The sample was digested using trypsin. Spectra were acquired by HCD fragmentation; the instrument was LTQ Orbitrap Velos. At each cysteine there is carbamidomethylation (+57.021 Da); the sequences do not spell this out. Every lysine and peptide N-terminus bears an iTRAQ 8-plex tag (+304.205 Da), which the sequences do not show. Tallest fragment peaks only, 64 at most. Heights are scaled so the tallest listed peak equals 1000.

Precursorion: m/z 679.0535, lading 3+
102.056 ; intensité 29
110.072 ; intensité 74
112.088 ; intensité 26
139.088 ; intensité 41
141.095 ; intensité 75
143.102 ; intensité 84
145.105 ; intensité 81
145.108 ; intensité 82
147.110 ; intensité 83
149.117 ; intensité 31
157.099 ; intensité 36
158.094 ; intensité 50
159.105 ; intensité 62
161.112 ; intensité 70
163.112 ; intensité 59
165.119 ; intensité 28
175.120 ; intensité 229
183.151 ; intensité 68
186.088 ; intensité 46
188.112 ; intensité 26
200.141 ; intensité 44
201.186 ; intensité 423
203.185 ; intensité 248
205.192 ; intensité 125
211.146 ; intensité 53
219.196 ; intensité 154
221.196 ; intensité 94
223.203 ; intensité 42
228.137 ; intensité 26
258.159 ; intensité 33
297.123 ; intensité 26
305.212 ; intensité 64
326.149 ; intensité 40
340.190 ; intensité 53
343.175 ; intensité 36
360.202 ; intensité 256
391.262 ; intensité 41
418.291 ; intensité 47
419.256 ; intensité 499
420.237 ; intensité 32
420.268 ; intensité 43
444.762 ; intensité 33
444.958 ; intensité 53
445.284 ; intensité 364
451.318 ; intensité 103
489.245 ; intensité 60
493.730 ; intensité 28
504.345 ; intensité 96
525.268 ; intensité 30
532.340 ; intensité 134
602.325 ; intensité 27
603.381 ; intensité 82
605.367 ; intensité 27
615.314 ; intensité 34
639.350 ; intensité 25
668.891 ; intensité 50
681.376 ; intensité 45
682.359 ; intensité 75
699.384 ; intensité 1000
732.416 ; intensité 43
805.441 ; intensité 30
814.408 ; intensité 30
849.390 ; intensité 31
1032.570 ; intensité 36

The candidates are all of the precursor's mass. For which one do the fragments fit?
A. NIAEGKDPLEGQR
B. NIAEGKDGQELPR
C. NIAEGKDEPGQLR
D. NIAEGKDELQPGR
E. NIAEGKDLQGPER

Selected: A, NIAEGKDPLEGQR. How many b and y ions does each candidate match? 11 for A, 8 for B, 8 for C, 8 for D and 8 for E.

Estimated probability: 99%
Fragment ions: 102.056 = immonium E, 112.088 = immonium R-NH3, 158.094 = y(1)-NH3, 175.120 = y(1), 183.151 = PL-CO internal, 186.088 = GQ internal, 211.146 = PL internal, 305.212 = cleaved tag, 340.190 = PLE internal, 343.175 = y(3)-NH3, 360.202 = y(3), 391.262 = a(1), 419.256 = b(1), 489.245 = y(4), 504.345 = a(2), 525.268 = PLEGQ internal, 532.340 = b(2), 602.325 = y(5), 603.381 = b(3), 605.367 = GKD internal, 668.891 = b(7) 2+, 681.376 = y(6)-H2O, 682.359 = y(6)-NH3, 699.384 = y(6), 732.416 = b(4), 814.408 = y(7)